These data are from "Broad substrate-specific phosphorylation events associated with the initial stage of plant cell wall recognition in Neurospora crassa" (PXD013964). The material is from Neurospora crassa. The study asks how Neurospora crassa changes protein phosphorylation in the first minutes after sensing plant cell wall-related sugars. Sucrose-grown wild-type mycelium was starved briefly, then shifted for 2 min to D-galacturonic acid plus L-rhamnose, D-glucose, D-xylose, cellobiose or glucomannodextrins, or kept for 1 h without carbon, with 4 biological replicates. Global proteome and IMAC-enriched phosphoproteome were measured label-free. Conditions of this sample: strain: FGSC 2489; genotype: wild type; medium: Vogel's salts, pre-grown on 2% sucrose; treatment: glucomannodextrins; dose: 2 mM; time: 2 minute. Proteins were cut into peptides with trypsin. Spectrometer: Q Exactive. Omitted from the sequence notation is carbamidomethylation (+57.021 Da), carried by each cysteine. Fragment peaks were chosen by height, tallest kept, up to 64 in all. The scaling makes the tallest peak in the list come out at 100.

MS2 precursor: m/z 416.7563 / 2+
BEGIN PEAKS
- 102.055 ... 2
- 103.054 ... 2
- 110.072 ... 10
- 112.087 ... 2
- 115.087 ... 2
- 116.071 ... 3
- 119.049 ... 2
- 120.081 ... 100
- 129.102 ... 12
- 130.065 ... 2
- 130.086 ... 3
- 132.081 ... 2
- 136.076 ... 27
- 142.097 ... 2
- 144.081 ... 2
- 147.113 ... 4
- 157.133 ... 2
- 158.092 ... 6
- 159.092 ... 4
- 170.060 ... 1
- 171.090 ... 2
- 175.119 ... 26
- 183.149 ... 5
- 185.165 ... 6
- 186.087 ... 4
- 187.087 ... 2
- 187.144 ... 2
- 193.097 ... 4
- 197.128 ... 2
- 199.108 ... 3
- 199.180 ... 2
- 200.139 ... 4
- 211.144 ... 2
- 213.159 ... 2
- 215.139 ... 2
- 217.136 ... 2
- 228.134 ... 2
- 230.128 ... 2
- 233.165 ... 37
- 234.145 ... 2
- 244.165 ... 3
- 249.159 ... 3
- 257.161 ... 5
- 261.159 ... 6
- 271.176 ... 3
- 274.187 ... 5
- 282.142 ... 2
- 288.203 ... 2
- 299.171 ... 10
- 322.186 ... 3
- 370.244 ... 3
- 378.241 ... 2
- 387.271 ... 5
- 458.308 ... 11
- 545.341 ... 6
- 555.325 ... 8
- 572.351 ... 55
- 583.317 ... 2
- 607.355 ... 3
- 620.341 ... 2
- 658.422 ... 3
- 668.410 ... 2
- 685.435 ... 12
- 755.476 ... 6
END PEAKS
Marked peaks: {"immonium F": 120.081, "y(5)": 572.351, "a(2)": 233.165, "y(1)": 175.119, "y(6)": 685.435, "y(4)": 458.308, "internal LNA": 299.171, "y(5)-NH3": 555.325, "internal LV-CO": 185.165, "y(1)-NH3": 158.092, "b(2)": 261.159, "y(2)-NH3": 257.161, "y(3)": 387.271, "y(2)": 274.187, "internal NA": 186.087, "internal LN-CO": 200.139, "y(3)-NH3": 370.244, "y(6)-NH3": 668.410, "internal LN": 228.134, "immonium R-NH3": 112.087, "internal LV": 213.159}
Call: FLNALVR
P(correct): 99%
Other possibilities: none found
Formula: C39H65N11O9 | Theoretical neutral mass: 831.4967 Da | Error: +1.6 ppm | Intensity explained: 67% | Bonds covered: 6 of 6 | Neutral mass: 831.498 Da